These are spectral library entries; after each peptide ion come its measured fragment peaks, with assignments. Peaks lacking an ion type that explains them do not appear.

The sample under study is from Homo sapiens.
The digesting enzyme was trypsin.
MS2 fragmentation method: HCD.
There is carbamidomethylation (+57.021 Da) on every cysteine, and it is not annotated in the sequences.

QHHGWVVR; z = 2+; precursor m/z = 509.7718
110.072  22 <H immonium>
158.094  2 <y1-NH3>
175.120  22 <y1>
195.089  5 <internal-HG>
244.110  2 <internal-GW>
248.115  40 <b2-H2O>
249.098  32 <b2-NH3>
257.163  4 <y2-NH3>
266.126  14 <b2>
274.188  6 <y2>
275.126  2 <internal-HH>
343.179  1 <internal-GWV>
356.230  1 <y3-NH3>
373.258  6 <y3>
377.213  43 <y6^2+>
381.169  5 <internal-HGW>
385.172  7 <b3-H2O>
386.159  9 <b3-NH3>
443.180  4 <b4-NH3>
445.743  12 <y7^2+>
480.239  4 <internal-HGWV>
500.767  67 <precursor-H2O^2+>
501.264  99 <precursor-NH3^2+>
559.338  10 <y4>
616.359  72 <y5>
629.266  2 <b5-NH3>
727.342  1 <b6-H2O>
728.330  2 <b6-NH3>
736.397  5 <y6-NH3>
753.418  100 <y6>
Certainty: 99%

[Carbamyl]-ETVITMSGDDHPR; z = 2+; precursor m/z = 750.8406
145.061  7 <a1>
158.092  4 <y1-NH3>
173.056  40 <b1>
173.129  14 <internal-TV-CO>
175.119  24 <y1>
183.112  4 <internal-TV-H2O>
185.165  6 <internal-VI-CO>
187.144  5 <internal-IT-CO>
201.123  13 <internal-TV>
213.160  4 <internal-VI>
215.139  14 <internal-IT>
255.145  5 <y2-NH3>
256.093  84 <b2-H2O>
272.172  29 <y2>
274.103  79 <b2>
296.197  3 <internal-TVI-H2O>
314.208  7 <internal-TVI>
345.177  11 <a3>
355.161  81 <b3-H2O>
373.172  61 <b3>
392.205  4 <y3-NH3>
409.231  85 <y3>
486.256  11 <b4>
524.258  30 <y4>
569.293  8 <b5-H2O>
587.309  4 <b5>
696.306  18 <y6>
783.339  46 <y7>
914.379  38 <y8>
997.417  7 <y9-H2O>
1015.427  100 <y9>
1110.502  5 <y10-H2O>
1111.512  5 <y10-H2O isotope>
1128.511  54 <y10>
1227.581  6 <y11>
Certainty: 99%

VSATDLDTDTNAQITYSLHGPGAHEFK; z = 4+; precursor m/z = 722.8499
101.071  21 <Q immonium>
102.055  64 <E immonium>
110.071  32 <H immonium>
120.081  42 <F immonium>
129.102  65 <y1-H2O>
130.086  22 <y1-NH3>
136.076  100 <Y immonium>
147.113  44 <y1>
159.112  27 <a2>
169.098  13 <b2-H2O>
187.108  22 <b2>
226.118  8 <internal-PGA>
240.134  14 <b3-H2O>
288.117  8 <internal-ATD>
294.181  17 <y2>
445.192  7 <internal-TDLD>
474.220  9 <b5>
490.240  11 <y9^2+>
560.291  9 <y4>
587.307  10 <b6>
590.296  7 <y11^2+>
671.828  14 <y12^2+>
702.325  9 <b7>
778.897  26 <y14^2+>
785.388  17 <y7>
834.419  19 <y15-NH3^2+>
842.413  36 <y8>
918.412  9 <b9>
979.478  21 <y9>
1019.435  8 <b10>
Certainty: 99%

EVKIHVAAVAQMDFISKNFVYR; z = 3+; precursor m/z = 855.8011
110.073  16 <H immonium>
120.082  13 <F immonium>
143.119  3 <internal-VA-CO>
171.114  10 <internal-VA>
175.120  13 <y1>
200.105  13 <internal-AQ>
201.125  12 <a2>
209.141  9 <internal-HV-CO>
216.137  7 <internal-SK>
237.137  18 <internal-HV>
242.152  12 <internal-VAA>
251.153  15 <internal-IH>
308.173  3 <internal-HVA>
313.189  3 <internal-AAVA>
321.155  3 <y2-NH3>
338.185  11 <y2>
339.206  7 <b3-H2O>
350.222  11 <internal-IHV>
357.216  7 <b3>
379.213  11 <internal-HVAA>
380.232  4 <b7-H2O^2+>
415.750  8 <b8-H2O^2+>
437.257  7 <y3>
446.174  10 <internal-AQMD>
452.290  32 <b4-H2O>
465.784  3 <b9-NH3^2+>
470.301  21 <b4>
500.804  7 <b10-H2O^2+>
584.330  13 <y4>
587.330  19 <y9^2+>
589.352  11 <b5-H2O>
607.359  7 <b5>
644.836  4 <y10^2+>
687.869  12 <b13-H2O^2+>
688.424  15 <b6-H2O>
696.877  11 <b13^2+>
698.367  47 <y5>
706.430  3 <b6>
765.381  4 <y12-H2O^2+>
809.913  9 <y13^2+>
826.466  24 <y6>
830.498  9 <b8-H2O>
848.512  4 <b8>
849.799  7 <precursor-H2O^3+>
894.965  10 <y15^2+>
913.498  100 <y7>
921.979  7 <y16-NH3^2+>
929.557  8 <b9-H2O>
930.477  21 <y16^2+>
947.571  8 <b9>
980.021  16 <y17^2+>
1000.605  9 <b10-H2O>
1018.617  3 <b10>
1026.584  43 <y8>
1048.560  23 <y18^2+>
1105.090  4 <y19^2+>
1105.593  11 <b20-H2O^2+>
1128.653  4 <b11-H2O>
1173.651  31 <y9>
1288.681  34 <y10>
1419.709  17 <y11>
1530.743  3 <y12-NH3>
1547.780  10 <y12>
1618.822  17 <y13>
Certainty: 99%